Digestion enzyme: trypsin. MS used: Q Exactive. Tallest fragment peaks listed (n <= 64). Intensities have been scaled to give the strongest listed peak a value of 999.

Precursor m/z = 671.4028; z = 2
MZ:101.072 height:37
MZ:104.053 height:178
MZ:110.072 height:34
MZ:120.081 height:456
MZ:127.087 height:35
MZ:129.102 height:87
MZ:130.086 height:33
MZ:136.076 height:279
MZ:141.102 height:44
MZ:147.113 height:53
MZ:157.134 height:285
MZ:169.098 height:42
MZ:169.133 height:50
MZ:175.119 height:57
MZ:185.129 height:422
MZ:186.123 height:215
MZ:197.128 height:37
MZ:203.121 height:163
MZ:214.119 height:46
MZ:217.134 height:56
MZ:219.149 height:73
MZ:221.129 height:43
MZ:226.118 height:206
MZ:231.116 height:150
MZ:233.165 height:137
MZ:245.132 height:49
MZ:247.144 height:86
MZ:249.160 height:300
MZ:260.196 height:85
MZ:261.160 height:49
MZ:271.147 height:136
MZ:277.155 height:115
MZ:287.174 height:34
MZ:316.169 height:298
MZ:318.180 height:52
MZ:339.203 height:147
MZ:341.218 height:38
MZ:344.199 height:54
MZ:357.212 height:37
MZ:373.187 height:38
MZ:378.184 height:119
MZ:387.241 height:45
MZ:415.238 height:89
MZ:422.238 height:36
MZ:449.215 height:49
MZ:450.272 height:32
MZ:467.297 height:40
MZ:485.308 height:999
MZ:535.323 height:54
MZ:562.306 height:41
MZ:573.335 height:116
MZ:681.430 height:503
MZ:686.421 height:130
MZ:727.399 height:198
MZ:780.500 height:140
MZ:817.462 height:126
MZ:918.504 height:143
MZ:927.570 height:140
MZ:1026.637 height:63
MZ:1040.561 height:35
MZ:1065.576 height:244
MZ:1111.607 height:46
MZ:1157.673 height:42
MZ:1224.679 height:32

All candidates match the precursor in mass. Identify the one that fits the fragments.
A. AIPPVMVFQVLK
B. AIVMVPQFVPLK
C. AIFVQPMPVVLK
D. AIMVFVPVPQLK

D
The counts of b and y ions that match are 4 for A, 6 for B, 5 for C and 13 for D.

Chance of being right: 0.99
Matched peaks:
- 101.072: immonium Q
- 104.053: immonium M
- 120.081: immonium F
- 129.102: y1-H2O
- 130.086: y1-NH3
- 147.113: y1
- 157.134: a2
- 169.133: internal-VP-CO
- 185.129: b2
- 197.128: internal-VP
- 203.121: internal-MV-CO
- 219.149: internal-VF-CO
- 226.118: internal-PQ
- 231.116: internal-MV
- 245.132: internal-IM
- 247.144: internal-VF
- 260.196: y2
- 316.169: b3
- 339.203: internal-PQL
- 341.218: y6²⁺
- 344.199: internal-IMV
- 378.184: internal-MVF
- 387.241: a4
- 415.238: b4
- 422.238: internal-PVPQ
- 467.297: y4-H2O
- 485.308: y4
- 535.323: internal-PVPQL
- 562.306: b5
- 681.430: y6
- 780.500: y7
- 927.570: y8
- 1026.637: y9
- 1065.576: b10-NH3
- 1157.673: y10